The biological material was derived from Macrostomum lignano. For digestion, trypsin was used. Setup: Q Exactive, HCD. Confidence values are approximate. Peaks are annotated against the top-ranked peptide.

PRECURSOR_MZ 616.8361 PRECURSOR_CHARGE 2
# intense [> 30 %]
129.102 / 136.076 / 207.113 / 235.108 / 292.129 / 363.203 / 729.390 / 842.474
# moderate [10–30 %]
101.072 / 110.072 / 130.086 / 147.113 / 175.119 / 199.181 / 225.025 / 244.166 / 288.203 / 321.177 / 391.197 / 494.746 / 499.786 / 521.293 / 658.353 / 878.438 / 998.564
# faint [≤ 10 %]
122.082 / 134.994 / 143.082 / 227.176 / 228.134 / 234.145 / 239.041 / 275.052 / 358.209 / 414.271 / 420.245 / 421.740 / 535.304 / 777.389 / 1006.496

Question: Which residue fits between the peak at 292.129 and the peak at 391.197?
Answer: Delta = 99.068; match: valine (V) (residue mass 99.068).

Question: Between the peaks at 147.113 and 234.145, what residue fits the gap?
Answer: The distance between the peaks is 87.032, which fits the residue mass of serine (S), 87.032.

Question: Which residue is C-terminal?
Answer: Lysine, i.e. K.

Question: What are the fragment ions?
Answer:
| m/z | ion |
|---|---|
| 136.08 | imm(Y) |
| 207.11 | a2 |
| 292.13 | b3 |
| 129.10 | y1-H2O |
| 235.11 | b2 |
| 842.47 | y8 |
| 729.39 | y7 |
| 363.20 | a4 |
| 998.56 | y10 |
| 658.35 | y6 |
| 521.29 | y5 |
| 147.11 | y1 |
| 499.79 | y10(2+) |
| 321.18 | y3 |
| 391.20 | b4 |
| 110.07 | imm(H) |
| 130.09 | y1-NH3 |
| 535.30 | y11(2+) |
| 228.13 | int AGV |
| 234.15 | y2 |
| 421.74 | y8(2+) |
| 420.25 | y4 |

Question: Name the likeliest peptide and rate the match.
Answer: YAGVIAHTVSSK
Reliability: confident
Alternatives: -